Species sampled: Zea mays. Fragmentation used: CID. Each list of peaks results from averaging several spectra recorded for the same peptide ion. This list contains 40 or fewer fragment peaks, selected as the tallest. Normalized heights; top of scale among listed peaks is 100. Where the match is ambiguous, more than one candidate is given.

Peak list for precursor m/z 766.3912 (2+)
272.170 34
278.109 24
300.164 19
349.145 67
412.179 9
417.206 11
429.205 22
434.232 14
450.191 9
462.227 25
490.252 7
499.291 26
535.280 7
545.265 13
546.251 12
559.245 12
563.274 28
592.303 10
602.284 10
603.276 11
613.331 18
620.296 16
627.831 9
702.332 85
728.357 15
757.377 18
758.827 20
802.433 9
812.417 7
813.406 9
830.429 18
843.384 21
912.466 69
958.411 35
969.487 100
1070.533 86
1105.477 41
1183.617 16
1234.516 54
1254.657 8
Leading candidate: YNALTGPIPDDLSR
P(correct): 0.99
Monoisotopic mass: 1530.7678 Da; Matched intensity: 65%; Order not shown by the fragments: Y1-N2, P7-I8, P9-D10, D11-R14
Peak labels:
* 490.252 = y_4+
* 702.332 = y_6+ +PD
* 912.466 = y_8+ +PI
* 969.487 = y_9+ +G
* 1070.533 = y_10+ +T
* 1183.617 = y_11+ +L
* 1254.657 = y_12+ +A
* 627.831 = y_12++
* 278.109 = b_2+ +YN
* 349.145 = b_3+ +A
* 462.227 = b_4+ +L
* 563.274 = b_5+ +T
* 620.296 = b_6+ +G
* 830.429 = b_8+ +PI
* 545.265 = b_5-H2O+
* 546.251 = b_5-NH3+
* 602.284 = b_6-H2O+
* 812.417 = b_8-H2O+
* 813.406 = b_8-NH3+
* 434.232 = a_4+
* 535.280 = a_5+
* 592.303 = a_6+
* 802.433 = a_8+
* 757.377 = precursor-H2O++